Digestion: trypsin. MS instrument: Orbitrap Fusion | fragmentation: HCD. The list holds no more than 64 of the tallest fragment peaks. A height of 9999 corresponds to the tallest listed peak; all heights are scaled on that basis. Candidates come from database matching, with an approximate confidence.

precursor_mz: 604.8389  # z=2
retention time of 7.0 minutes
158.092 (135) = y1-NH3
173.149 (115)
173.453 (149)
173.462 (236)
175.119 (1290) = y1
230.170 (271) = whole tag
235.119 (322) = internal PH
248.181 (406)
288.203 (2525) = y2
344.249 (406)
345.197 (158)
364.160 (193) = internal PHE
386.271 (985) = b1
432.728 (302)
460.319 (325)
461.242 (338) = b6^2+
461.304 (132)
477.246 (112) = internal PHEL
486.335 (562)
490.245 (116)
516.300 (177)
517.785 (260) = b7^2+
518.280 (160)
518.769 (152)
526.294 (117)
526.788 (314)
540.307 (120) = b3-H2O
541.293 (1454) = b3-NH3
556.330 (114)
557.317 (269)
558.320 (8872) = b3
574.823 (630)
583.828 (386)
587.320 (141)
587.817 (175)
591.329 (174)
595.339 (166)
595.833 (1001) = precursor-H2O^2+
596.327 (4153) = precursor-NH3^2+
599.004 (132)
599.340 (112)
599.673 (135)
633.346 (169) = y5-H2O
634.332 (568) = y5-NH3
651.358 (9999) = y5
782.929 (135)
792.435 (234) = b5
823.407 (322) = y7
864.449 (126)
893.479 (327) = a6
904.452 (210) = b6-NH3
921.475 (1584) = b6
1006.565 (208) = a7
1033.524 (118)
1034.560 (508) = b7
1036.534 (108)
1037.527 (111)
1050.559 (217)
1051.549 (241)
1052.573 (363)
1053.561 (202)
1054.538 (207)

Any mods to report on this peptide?
Yep: a TMT 6/10/11-plex tag on the N-terminus.

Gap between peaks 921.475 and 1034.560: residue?
The interval measures 113.085 and matches leucine or isoleucine (L/I), residue mass 113.084.

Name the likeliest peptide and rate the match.
[TMT6plex]-RGDPHELR - firm, 99%